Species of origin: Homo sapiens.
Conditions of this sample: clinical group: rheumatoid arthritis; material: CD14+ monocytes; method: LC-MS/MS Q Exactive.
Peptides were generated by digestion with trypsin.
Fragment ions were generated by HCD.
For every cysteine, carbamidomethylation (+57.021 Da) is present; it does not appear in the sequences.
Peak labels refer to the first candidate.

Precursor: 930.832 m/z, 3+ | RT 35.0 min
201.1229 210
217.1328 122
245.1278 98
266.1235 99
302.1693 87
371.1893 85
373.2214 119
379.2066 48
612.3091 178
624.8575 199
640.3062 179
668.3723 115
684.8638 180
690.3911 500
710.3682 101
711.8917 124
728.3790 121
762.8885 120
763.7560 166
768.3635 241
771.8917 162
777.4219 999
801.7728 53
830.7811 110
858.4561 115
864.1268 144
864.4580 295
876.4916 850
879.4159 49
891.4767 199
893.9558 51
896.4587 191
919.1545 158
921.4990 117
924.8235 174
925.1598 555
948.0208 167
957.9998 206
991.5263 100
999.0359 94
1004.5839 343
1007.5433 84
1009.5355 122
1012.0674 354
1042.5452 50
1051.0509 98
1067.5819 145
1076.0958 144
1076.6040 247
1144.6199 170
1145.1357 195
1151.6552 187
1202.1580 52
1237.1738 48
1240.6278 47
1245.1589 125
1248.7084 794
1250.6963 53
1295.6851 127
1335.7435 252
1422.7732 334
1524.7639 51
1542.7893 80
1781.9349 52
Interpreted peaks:
201.1229,b2
217.1328,int PF-CO
245.1278,int PF
266.1235,int HQ
302.1693,b3
371.1893,b4-H2O
373.2214,int PFK
379.2066,y3
612.3091,b12-NH3²⁺
624.8575,y11²⁺
640.3062,b6
668.3723,y12²⁺
684.8638,b13²⁺
690.3911,y6
711.8917,y13²⁺
728.3790,b14²⁺
762.8885,b15-H2O²⁺
768.3635,b7
771.8917,b15²⁺
777.4219,y7
864.1268,y24³⁺
864.4580,y24³⁺+i
876.4916,y8
891.4767,y17²⁺
893.9558,b17²⁺
896.4587,b8
924.8235,parent-H2O³⁺
925.1598,parent-NH3³⁺
948.0208,y18²⁺
957.9998,b18²⁺
991.5263,b9-H2O
999.0359,b19-NH3²⁺
1004.5839,y9
1007.5433,b19²⁺
1009.5355,b9
1012.0674,y19²⁺
1042.5452,b20-NH3²⁺
1051.0509,b20²⁺
1067.5819,y20-NH3²⁺
1076.0958,y20²⁺
1076.6040,y20²⁺+i
1144.6199,y21²⁺
1151.6552,y10
1240.6278,b12
1245.1589,y23²⁺
1248.7084,y11
1295.6851,y24²⁺
1335.7435,y12
1422.7732,y13
1524.7639,b15-H2O
1542.7893,b15
1781.9349,y17
Top hit: SLTSNHQKISSGKSSPFKVSPLTFGR
Assignment confidence: 99%
Runners-up: none close
Elemental formula: C123H200N36O38 | Observed mass: 2789.474 Da | Residues the ladder does not order: S1-L2, S4-N5, S10-G12, P21-T23, F24-R26